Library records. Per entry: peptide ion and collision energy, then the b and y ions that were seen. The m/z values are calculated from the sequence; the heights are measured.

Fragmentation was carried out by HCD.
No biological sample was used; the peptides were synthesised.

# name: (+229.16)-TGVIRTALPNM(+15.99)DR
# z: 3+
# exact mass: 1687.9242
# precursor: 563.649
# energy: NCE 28
175.119 | 100 y1
290.146 | 6 y2
324.642 | 16 y5^2+
331.218 | 3 b1
378.750 | 44 b5^2+
381.184 | 3 y6^2+
429.274 | 6 b6^2+
464.793 | 9 b7^2+
487.308 | 12 b3
521.335 | 62 b8^2+
545.277 | 12 y9^2+
569.861 | 3 b9^2+
600.392 | 6 b4
626.882 | 16 b10^2+
648.277 | 22 y5
679.864 | 3 y12^2+
700.400 | 6 b11^2+
757.914 | 53 b12^2+
761.361 | 3 y6
832.398 | 3 y7
933.446 | 6 y8
//

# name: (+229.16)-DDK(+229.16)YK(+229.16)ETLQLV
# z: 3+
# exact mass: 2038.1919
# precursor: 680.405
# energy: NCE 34
118.086 | 38 y1
231.170 | 76 y2
345.197 | 71 b1
359.229 | 5 y3
409.245 | 14 b3^2+
460.224 | 100 b2
490.776 | 10 b4^2+
669.405 | 19 b5^2+
733.927 | 33 b6^2+
784.450 | 43 b7^2+
790.495 | 19 y9^2+
840.992 | 48 b8^2+
848.008 | 14 y10^2+
905.022 | 62 b9^2+
//

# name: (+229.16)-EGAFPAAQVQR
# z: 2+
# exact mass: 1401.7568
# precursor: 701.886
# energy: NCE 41
175.119 | 47 y1
303.178 | 9 y2
359.213 | 28 b1
385.219 | 8 y7^2+
402.246 | 7 y3
416.234 | 28 b2
487.271 | 64 b3
530.305 | 4 y4
601.342 | 7 y5
634.340 | 100 b4
672.379 | 5 y6
731.393 | 7 b5
769.432 | 37 y7
802.430 | 36 b6
873.467 | 25 b7
916.500 | 12 y8
987.537 | 6 y9
1001.525 | 13 b8
1044.558 | 29 y10
1100.594 | 2 b9
//

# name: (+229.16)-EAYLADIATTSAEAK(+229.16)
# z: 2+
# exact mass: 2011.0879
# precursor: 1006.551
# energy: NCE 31
359.213 | 40 b1
376.276 | 48 y1
430.250 | 50 b2
447.313 | 52 y2
576.355 | 19 y3
593.313 | 68 b3
647.393 | 16 y4
706.397 | 60 b4
734.425 | 26 y5
777.434 | 39 b5
835.472 | 20 y6
892.461 | 100 b6
936.520 | 34 y7
1005.545 | 36 b7
1007.557 | 74 y8
1076.583 | 20 b8
1120.641 | 37 y9
1177.630 | 7 b9
1235.668 | 18 y10
1278.678 | 3 b10
1306.705 | 20 y11
1419.789 | 8 y12
1565.790 | 4 b13
1582.853 | 2 y13
//

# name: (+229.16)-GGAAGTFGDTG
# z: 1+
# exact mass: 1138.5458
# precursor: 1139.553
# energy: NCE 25
287.192 | 6 b1
344.213 | 6 b2
415.250 | 23 b3
486.287 | 37 b4
496.204 | 2 y5
543.309 | 19 b5
644.357 | 37 b6
654.273 | 1 y7
725.310 | 3 y8
791.425 | 34 b7
848.446 | 14 b8
853.369 | 3 y10
963.473 | 100 b9
1064.521 | 19 b10
//

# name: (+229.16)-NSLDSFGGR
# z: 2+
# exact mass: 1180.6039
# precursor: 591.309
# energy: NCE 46
175.119 | 52 y1
232.140 | 8 y2
289.162 | 12 y3
344.213 | 32 b1
431.245 | 47 b2
436.230 | 12 y4
523.262 | 100 y5
544.329 | 17 b3
638.289 | 9 y6
659.356 | 91 b4
746.388 | 27 b5
751.373 | 4 y7
838.405 | 7 y8
893.457 | 3 b6
950.478 | 2 b7
//

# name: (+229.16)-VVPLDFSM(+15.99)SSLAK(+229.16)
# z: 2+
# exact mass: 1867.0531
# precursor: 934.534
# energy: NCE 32
329.239 | 62 b1
376.276 | 19 y1
428.307 | 100 b2
447.313 | 14 y2
525.360 | 2 b3
560.397 | 6 y3
638.444 | 6 b4
647.429 | 8 y4
720.884 | 8 y11^2+
734.461 | 8 y5
753.471 | 31 b5
770.418 | 5 y12^2+
881.496 | 2 y6
900.539 | 5 b6
968.528 | 4 y7
987.571 | 3 b7
1115.597 | 10 y8
1230.624 | 3 y9
1421.755 | 1 b11
1440.761 | 21 y11
1492.792 | 2 b12
1539.829 | 5 y12
//

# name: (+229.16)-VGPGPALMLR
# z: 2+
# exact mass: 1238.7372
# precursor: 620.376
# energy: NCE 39
175.119 | 76 y1
288.203 | 7 y2
329.239 | 74 b1
350.712 | 1 y6^2+
386.260 | 44 b2
419.243 | 5 y3
427.749 | 3 y8^2+
483.313 | 2 b3
532.328 | 5 y4
540.334 | 37 b4
603.365 | 2 y5
637.387 | 2 b5
700.417 | 12 y6
708.424 | 62 b6
757.439 | 10 y7
821.508 | 50 b7
854.492 | 35 y8
911.513 | 100 y9
952.549 | 30 b8
1065.633 | 14 b9
//